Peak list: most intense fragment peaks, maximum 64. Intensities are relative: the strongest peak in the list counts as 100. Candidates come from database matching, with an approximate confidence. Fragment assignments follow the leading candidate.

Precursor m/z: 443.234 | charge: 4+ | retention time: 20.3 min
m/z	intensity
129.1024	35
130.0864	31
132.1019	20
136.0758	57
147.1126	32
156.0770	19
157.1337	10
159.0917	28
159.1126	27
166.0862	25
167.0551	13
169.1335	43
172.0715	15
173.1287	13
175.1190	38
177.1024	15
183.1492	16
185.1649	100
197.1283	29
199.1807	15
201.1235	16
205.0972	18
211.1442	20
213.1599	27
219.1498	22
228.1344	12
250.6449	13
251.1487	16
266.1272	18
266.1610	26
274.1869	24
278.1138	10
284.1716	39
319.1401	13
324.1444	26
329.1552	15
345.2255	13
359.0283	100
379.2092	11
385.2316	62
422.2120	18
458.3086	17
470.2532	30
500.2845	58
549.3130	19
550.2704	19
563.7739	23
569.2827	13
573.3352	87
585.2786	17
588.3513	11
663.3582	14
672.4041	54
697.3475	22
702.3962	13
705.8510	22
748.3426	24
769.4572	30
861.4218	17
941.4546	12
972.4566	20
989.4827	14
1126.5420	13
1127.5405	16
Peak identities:
m/z 129.1024: y1-H2O
m/z 130.0864: y1-NH3
m/z 136.0758: immonium Y
m/z 147.1126: y1
m/z 159.0917: immonium W
m/z 185.1649: a2
m/z 213.1599: b2
m/z 266.1610: y2-H2O
m/z 284.1716: y2
m/z 319.1401: int. FGN
m/z 379.2092: int. IHQ
m/z 422.2120: y6-H2O++
m/z 470.2532: y3
m/z 563.7739: y8++
m/z 585.2786: y4
m/z 705.8510: y11++
m/z 748.3426: y5
m/z 861.4218: y6
m/z 972.4566: y7-NH3
m/z 989.4827: y7
m/z 1126.5420: y8
m/z 1127.5405: y8 iso1
Ranked matches:
1) IVFGNIHQIYDWHK - near certain, 99%
Formula: C85H120N22O20
Theoretical neutral mass: 1768.9049 Da
Share of listed intensity explained: 37%
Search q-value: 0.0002
Protein: Kalirin (KALRN, O60229)
Residues: 1974-1987
Organism: Homo sapiens
Neutral mass: 1768.907 Da
Order not shown by the fragments: I1-V2, G4-I6

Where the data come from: Species of origin: Homo sapiens. Experimental condition: material: cerebral thrombus; clinical group: acute ischemic stroke with large vessel occlusion; treatment: mechanical thrombectomy; extract: gel portion 130-40 kDa, in-gel tryptic digest. Protein cleavage by trypsin. Acquisition details: instrument Q Exactive, fragmentation HCD.